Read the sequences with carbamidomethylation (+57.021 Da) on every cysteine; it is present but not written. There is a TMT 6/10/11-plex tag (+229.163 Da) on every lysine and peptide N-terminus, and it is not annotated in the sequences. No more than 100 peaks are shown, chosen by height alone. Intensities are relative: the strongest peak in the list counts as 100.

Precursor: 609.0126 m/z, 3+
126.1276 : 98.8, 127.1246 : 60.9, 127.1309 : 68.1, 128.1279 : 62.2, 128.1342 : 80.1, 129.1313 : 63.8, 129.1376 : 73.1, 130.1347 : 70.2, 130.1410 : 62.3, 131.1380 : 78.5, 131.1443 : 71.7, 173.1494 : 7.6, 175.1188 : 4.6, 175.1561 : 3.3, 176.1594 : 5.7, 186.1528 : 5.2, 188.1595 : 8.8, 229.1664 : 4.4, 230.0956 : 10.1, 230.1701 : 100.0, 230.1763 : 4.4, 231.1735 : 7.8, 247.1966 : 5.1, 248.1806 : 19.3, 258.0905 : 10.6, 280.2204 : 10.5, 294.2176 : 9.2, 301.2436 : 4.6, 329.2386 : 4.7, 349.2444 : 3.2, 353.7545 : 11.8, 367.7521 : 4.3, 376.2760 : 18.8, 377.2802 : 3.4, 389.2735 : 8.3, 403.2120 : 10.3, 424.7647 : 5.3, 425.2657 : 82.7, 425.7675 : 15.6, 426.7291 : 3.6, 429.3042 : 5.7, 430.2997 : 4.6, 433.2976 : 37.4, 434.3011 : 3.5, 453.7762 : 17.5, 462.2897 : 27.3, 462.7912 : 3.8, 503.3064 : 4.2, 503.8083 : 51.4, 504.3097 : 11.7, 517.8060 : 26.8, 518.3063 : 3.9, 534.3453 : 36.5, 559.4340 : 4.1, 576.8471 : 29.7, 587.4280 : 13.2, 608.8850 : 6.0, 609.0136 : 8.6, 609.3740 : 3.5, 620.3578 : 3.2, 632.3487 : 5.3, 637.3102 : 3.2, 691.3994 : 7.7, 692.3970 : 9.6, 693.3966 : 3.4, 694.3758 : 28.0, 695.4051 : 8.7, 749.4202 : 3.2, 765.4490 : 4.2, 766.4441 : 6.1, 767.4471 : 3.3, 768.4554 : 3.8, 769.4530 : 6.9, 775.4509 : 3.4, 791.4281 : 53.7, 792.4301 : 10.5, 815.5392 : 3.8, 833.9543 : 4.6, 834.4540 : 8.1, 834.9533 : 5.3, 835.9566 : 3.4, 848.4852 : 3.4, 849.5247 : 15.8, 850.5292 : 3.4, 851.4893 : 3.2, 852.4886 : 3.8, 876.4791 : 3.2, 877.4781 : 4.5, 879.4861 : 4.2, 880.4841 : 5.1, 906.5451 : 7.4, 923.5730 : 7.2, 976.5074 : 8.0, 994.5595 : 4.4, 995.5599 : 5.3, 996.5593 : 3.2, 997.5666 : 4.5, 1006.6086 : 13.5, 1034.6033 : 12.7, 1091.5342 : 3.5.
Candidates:
- KFDGQPCTGK - 0.99
PTMs: only the fixed ones
Chemical formula: C72[13C]12H136N17[15N]3O22S
Calculated mass: 1824.0172 Da
Precursor mass error: -0.7 ppm
Bond coverage: 9 of 9
Protein's organism: Rattus norvegicus
Precursor neutral mass: 1824.016 Da
Fragment annotation: 126.1276 [reporter] | 127.1246 [reporter] | 127.1309 [reporter] | 128.1279 [reporter] | 128.1342 [reporter] | 129.1313 [reporter] | 129.1376 [reporter] | 130.1347 [reporter] | 130.1410 [reporter] | 131.1380 [reporter] | 131.1443 [reporter] | 230.0956 [internal PC-28] | 230.1701 [whole tag] | 231.1735 [whole tag isotope] | 258.0905 [internal PC] | 294.2176 [b1^2+] | 367.7521 [b2^2+] | 376.2760 [y1] | 377.2802 [y1 isotope] | 425.2657 [b3^2+] | 425.7675 [b3^2+ isotope] | 433.2976 [y2] | 434.3011 [y2 isotope] | 453.7762 [b4^2+] | 517.8060 [b5^2+] | 518.3063 [b5^2+ isotope] | 534.3453 [y3] | 559.4340 [a1] | 587.4280 [b1] | 609.0136 [prec^3+] | 694.3758 [y4] | 791.4281 [y5] | 792.4301 [y5 isotope] | 849.5247 [b3] | 850.5292 [b3 isotope] | 906.5451 [b4] | 976.5074 [y7] | 1006.6086 [a5] | 1034.6033 [b5] | 1091.5342 [y8]

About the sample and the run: This one is from Rattus norvegicus. Conditions of this sample: material: whole brain. Peptides were generated by digestion with trypsin. Spectra were acquired by HCD fragmentation; the instrument was Orbitrap Fusion.